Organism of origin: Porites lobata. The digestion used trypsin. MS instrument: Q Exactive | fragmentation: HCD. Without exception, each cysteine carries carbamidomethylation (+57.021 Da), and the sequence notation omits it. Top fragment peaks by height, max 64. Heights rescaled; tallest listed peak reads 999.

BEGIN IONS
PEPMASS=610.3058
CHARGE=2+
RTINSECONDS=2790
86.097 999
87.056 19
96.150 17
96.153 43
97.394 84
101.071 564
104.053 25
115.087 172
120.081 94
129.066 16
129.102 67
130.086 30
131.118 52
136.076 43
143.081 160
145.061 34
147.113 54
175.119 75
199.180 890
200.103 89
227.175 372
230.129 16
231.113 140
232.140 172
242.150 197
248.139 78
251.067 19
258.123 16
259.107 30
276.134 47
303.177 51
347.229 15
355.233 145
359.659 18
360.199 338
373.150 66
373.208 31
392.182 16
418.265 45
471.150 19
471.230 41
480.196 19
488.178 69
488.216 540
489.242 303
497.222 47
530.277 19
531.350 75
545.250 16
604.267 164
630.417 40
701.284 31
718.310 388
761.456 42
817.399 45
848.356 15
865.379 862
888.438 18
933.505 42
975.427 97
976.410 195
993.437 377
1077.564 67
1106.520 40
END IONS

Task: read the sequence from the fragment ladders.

The precursor at m/z 610.3058, charge 2+, has a neutral mass of 1218.597 Da.

y ladder, read from the C-terminal end, beginning with water plus a proton (19.018):
y1 175.119: +156.101 = R
y2 232.140: +57.021 = G
y3 303.177: +71.037 = A
y4 360.199: +57.022 = G
y5 489.242: +129.043 = E
y6 604.267: +115.025 = D
y7 718.310: +114.043 = N
y8 865.379: +147.069 = F
y9 993.437: +128.058 = Q
y10 1106.520: +113.083 = L/I
Step from the final y ion to the whole peptide (MH+): 113.08 = L/I

With a proton (1.007) as the starting point, the b ladder from the N-terminus reads:
b2 227.175: +226.168 = perhaps L/I + L/I
b3 355.233: +128.058 = Q

The match is the peptide LLQFNDEGAGR. Its calculated mass is 1218.599 Da. Telling L from I takes more than these masses.

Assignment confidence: very strong, 99%
What each peak is: imm L/I = 86.097, imm N = 87.056, imm Q = 101.071, imm F = 120.081, internal-GA = 129.066, y1 = 175.119, a2 = 199.180, b2 = 227.175, y2 = 232.140, internal-LQ = 242.150, internal-QF-CO = 248.139, internal-QF = 276.134, y3 = 303.177, b3 = 355.233, y7++ = 359.659, y4 = 360.199, y5-H2O = 471.230, y9-H2O++ = 488.216, y5 = 489.242, y9++ = 497.222, y10-NH3++ = 545.250, y6 = 604.267, y7-NH3 = 701.284, y7 = 718.310, y8-NH3 = 848.356, y8 = 865.379, y9-H2O = 975.427, y9-NH3 = 976.410, y9 = 993.437, y10 = 1106.520